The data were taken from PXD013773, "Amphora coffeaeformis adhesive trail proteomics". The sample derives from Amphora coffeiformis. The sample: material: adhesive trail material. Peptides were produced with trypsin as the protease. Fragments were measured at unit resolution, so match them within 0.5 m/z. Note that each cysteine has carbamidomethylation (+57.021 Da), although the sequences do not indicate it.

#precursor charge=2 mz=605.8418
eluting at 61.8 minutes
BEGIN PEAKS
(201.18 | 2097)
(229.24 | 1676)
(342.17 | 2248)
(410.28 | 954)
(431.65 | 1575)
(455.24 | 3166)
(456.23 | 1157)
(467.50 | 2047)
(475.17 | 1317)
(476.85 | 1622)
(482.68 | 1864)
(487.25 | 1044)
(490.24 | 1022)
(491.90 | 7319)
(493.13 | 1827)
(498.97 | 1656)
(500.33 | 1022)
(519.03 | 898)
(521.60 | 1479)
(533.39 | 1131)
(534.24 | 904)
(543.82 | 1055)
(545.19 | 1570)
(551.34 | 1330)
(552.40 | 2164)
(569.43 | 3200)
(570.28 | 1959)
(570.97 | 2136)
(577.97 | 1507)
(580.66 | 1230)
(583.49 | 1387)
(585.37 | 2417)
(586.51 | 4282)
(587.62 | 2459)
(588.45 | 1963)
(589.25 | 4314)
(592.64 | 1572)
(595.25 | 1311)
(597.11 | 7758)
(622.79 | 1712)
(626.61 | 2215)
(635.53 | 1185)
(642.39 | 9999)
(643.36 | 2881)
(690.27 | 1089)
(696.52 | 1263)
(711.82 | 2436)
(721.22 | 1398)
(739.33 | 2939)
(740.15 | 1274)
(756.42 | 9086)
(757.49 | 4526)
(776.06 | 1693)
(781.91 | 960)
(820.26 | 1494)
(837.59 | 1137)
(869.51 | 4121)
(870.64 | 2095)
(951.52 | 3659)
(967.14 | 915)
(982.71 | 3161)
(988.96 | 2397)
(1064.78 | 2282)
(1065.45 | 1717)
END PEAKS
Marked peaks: 585.37 [y5]; 642.39 [y6 +G]; 756.42 [y7 +N]; 869.51 [y8 +L]; 982.71 [y9 +L]; 491.90 [y9++]; 229.24 [b2 +VE]; 342.17 [b3 +L]; 455.24 [b4 +L]; 569.43 [b5 +N]; 837.59 [b8 +GPN]; 951.52 [b9 +N]; 1064.78 [b10 +I]; 551.34 [b5-H2O]; 552.40 [b5-NH3]; 201.18 [a2]; 597.11 [p-H2O++]; 456.23 [b4 M+1]; 643.36 [y6 M+1]; 757.49 [y7 M+1]; 870.64 [y8 M+1]
Candidates:
#1 VELLNGPNNIK: 0.99
Elemental formula: C53H91N15O17; Backbone bonds with an ion: 8 of 10; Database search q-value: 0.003; Protein: Uncharacterized protein (ACOF00016_LOCUS17209, A0A7S3LIC3); Protein positions: 210-220; Protein's organism: Amphora coffeiformis; Observed mass: 1209.669 Da